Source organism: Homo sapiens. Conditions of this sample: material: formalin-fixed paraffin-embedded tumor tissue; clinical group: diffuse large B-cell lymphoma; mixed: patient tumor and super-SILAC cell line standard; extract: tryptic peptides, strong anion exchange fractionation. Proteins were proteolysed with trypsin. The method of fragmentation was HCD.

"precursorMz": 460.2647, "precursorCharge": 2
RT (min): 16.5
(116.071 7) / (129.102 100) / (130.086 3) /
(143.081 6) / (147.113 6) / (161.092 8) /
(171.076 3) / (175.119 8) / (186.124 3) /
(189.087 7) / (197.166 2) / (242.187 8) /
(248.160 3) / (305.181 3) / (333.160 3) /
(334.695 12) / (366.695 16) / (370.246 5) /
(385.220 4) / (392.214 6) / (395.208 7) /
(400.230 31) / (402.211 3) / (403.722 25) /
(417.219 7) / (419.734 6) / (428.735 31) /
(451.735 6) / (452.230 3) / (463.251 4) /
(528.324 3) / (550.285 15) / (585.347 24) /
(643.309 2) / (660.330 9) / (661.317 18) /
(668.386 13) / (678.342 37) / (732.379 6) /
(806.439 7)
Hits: {"IKQSASGTK": "99%"}
Modifications: none; Theoretical neutral mass: 918.5134 Da; Matched intensity: 55%; Precursor neutral mass: 918.515 Da
Annotation: y1-H2O = 129.102, y7 = 678.342, y8 2+ = 403.722, y7-NH3 = 661.317, y6 = 550.285, y7-H2O = 660.330, b2 = 242.187, y8 = 806.439, y8-NH3 2+ = 395.208, y1 = 147.113, y4 = 392.214, b3 = 370.246, y5 = 463.251, y1-NH3 = 130.086, y3 = 305.181, y2 = 248.160